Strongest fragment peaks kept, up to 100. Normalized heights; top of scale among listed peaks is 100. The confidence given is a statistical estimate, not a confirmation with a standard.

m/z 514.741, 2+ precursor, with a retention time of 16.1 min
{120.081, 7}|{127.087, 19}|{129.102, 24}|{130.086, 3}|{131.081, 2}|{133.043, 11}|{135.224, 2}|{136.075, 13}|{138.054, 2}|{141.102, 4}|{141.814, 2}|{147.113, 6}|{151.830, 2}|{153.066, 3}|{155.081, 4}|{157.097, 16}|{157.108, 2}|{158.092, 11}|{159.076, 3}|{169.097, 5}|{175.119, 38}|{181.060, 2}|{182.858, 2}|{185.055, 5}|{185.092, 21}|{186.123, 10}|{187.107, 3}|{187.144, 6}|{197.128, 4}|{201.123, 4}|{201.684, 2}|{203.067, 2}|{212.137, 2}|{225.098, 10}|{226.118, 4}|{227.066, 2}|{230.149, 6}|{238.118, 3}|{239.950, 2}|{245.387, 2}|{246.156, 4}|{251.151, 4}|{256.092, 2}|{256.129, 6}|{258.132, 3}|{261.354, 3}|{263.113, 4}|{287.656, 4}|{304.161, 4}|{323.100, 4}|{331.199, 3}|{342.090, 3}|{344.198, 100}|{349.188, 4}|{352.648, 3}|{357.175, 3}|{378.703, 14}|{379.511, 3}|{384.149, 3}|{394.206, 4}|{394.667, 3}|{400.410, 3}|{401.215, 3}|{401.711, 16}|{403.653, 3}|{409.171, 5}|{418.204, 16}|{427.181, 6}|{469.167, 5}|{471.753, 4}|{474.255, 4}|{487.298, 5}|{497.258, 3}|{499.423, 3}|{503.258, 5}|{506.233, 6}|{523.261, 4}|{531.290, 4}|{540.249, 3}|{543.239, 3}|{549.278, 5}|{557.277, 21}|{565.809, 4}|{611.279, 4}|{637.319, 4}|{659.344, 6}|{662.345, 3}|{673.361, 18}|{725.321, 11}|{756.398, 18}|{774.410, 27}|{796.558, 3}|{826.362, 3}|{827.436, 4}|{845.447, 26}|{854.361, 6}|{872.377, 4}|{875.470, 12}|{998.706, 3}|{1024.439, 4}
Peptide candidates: {"[-17.0265]-QDDIRNER": "secure"}
Formula: C40H65N15O17
Monoisotopic mass: 1027.4683 Da
Matched intensity: 34%
Protein: Protein ERP3 (ERP3, Q12403)
Position in protein: 123-130
Organism: Saccharomyces cerevisiae
Order taken from the database: Q1-D2
Assigned peaks: 344.198 (y5(2+)), 175.119 (y1), 557.277 (y4-NH3), 418.204 (y3), 401.711 (y6(2+)), 158.092 (y1-NH3), 725.321 (b6), 506.233 (precursor-NH3(2+)), 854.361 (b7), 611.279 (b5), 304.161 (y2), 287.656 (y4(2+)), 826.362 (a7), 342.090 (b3), 157.108 (y1-H2O), 227.066 (b2)

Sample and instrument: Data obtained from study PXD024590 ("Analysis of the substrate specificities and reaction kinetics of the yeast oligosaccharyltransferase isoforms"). In terms of species, the sample is from Saccharomyces cerevisiae. Sample details: strain: BY4742 derivative; material: purified oligosaccharyltransferase complex; genotype: OST3 complex only (ost6 deletion, OST3 overexpression, OST4-1D4 tag); extract: tryptic peptides, EndoH deglycosylated. The sample was digested using trypsin. Run on Q Exactive, fragmented with HCD.